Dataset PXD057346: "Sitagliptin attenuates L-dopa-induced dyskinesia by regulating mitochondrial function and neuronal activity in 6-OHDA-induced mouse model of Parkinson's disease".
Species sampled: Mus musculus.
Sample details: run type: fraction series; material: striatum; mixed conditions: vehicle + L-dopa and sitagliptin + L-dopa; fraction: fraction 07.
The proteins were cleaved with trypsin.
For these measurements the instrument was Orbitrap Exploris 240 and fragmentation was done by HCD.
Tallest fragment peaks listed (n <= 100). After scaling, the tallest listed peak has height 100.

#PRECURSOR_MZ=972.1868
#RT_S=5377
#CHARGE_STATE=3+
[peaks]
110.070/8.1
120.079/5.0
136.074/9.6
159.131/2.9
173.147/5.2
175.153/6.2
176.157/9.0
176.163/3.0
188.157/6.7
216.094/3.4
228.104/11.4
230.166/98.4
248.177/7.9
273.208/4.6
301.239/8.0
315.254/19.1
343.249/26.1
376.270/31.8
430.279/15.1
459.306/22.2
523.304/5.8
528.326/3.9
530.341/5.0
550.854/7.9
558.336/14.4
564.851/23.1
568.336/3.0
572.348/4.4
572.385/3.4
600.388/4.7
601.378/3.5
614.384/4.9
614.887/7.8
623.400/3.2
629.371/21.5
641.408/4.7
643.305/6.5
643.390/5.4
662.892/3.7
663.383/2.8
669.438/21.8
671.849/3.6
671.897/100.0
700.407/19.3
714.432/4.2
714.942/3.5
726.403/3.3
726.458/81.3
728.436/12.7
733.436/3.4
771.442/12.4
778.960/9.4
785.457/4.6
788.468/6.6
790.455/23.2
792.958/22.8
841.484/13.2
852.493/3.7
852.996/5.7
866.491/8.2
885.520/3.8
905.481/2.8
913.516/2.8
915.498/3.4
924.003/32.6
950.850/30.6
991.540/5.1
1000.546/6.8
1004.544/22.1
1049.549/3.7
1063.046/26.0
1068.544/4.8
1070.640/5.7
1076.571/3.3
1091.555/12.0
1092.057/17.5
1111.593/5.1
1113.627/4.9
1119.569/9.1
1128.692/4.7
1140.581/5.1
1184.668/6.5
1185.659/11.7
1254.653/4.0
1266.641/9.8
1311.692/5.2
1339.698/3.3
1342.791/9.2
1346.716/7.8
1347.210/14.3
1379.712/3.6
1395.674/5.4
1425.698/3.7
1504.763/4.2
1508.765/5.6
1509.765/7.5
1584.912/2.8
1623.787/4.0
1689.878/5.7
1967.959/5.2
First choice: [TMT6plex]-ISQAAAK[TMT6plex]VDIEFDYDGPLM[Oxidation]K[TMT6plex]
Chance of being right: 99%
Other candidates: none
Elemental formula: C123[13C]12H215N26[15N]3O39S
Monoisotopic mass: 2913.5766 Da
Explained intensity: 75%
Bond coverage: 18 of 19
Measured neutral mass: 2913.539 Da
Fragment matches: 376.270: y1; 523.304: y2; 733.436: y4; 790.455: y5; 905.481: y6; 1068.544: y7; 343.249: b1; 430.279: b2; 558.336: b3; 629.371: b4; 700.407: b5; 771.442: b6; 1128.692: b7; 564.851: b7^2; 614.384: b8^2; 1342.791: b9; 671.897: b9^2; 728.436: b10^2; 1584.912: b11; 792.958: b11^2; 866.491: b12^2; 924.003: b13^2; 1063.046: b15^2; 1091.555: b16^2; 459.306: y2-64; 572.385: y3-64; 669.438: y4-64; 726.458: y5-64; 841.484: y6-64; 1004.544: y7-64; 1119.569: y8-64; 1266.641: y9-64; 1395.674: y10-64; 1508.765: y11-64; 1623.787: y12-64; 662.892: b9-18^2; 663.383: b9-17^2; 915.498: b13-17^2; 315.254: a1; 530.341: a3; 601.378: a4; 950.850: precursor-64^3; 216.094: internal SQ; 572.348: internal K[TMT6plex]VD; 643.390: internal AK[TMT6plex]VD; 120.079: immonium F; 136.074: immonium Y; 230.166: intact tag; 1092.057: b16^2 iso1; 1509.765: y11-64 iso1